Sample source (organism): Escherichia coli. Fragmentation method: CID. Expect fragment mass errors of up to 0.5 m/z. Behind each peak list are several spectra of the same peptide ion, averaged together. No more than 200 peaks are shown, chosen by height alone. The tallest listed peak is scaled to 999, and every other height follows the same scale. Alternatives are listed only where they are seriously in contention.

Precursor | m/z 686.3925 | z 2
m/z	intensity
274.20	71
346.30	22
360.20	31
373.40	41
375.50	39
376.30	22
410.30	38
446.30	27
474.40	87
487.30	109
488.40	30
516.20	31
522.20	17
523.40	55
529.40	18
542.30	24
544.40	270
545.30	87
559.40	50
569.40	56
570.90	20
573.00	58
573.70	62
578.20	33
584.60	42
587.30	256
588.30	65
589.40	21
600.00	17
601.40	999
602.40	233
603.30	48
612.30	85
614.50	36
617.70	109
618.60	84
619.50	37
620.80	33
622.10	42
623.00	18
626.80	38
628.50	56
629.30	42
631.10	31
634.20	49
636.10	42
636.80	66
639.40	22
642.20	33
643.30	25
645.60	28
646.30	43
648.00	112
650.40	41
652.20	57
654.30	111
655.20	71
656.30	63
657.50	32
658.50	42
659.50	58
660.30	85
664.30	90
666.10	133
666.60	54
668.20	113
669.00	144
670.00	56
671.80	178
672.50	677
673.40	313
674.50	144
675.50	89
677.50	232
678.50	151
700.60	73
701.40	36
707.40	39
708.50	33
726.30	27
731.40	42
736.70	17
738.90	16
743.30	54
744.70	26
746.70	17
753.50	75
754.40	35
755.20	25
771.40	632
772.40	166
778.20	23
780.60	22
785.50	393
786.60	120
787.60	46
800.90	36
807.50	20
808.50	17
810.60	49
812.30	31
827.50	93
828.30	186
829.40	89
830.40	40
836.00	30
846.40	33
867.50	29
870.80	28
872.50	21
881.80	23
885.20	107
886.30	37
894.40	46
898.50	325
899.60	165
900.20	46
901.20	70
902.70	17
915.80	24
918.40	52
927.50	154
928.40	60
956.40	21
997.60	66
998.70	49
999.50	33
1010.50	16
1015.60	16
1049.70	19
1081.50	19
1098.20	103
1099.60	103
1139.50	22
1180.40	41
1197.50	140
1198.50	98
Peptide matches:
#1 AGVM[+15.9949]VLIAGGNVVR (prob. 99%)
Share of listed intensity explained: 53%
From protein: Succinylornithine transaminase (astC, P77581)
Residues: 361-374
Order not shown by the fragments: A1-M4, N11-V12
Peak annotations:
274.20: y2
487.30: y4
544.40: y5
601.40: y6
672.50: y7
785.50: y8
898.50: y9
997.60: y10
474.40: b5
587.30: b6
771.40: b8
828.30: b9
1197.50: b13
753.50: b8-H2O
867.50: b10-H2O
446.30: a5
559.40: a6
677.50: parent-H2O(2+)
488.40: y4+i
545.30: y5+i
588.30: b6+i
602.40: y6+i
673.40: y7+i
754.40: b8-H2O+i
772.40: b8+i
786.60: y8+i
829.40: b9+i
899.60: y9+i
998.70: y10+i
1198.50: b13+i